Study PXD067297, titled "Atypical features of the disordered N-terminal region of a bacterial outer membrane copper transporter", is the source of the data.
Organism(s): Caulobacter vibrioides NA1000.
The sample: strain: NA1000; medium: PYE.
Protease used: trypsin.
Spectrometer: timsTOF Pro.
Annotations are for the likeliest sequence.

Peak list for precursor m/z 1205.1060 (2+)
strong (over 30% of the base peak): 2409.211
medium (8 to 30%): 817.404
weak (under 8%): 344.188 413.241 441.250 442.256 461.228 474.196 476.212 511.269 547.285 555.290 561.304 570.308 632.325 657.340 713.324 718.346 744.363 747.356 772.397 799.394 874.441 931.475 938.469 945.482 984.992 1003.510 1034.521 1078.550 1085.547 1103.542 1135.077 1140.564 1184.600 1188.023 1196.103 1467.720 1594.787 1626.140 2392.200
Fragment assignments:
- y5, 561.304
- y6, 632.325
- y7, 747.356
- y9, 931.475
- y10, 1078.550
- y19++, 984.992
- y20++, 1034.521
- b5, 441.250
- b6, 555.290
- b7, 718.346
- b9, 874.441
- b10, 945.482
- b12, 1103.542
- b8-H2O, 799.394
- b12-H2O, 1085.547
- b13-H2O, 1184.600
- p-H2O++, 1196.103
- p, 2409.211
Suggested sequence: AAQAVNYVGAGTVEFIADASEGLR (confidence 99%)
Calculated mass: 2408.1972 Da; Precursor error: +0.1 ppm; Species: Caulobacter vibrioides; Measured neutral mass: 2408.197 Da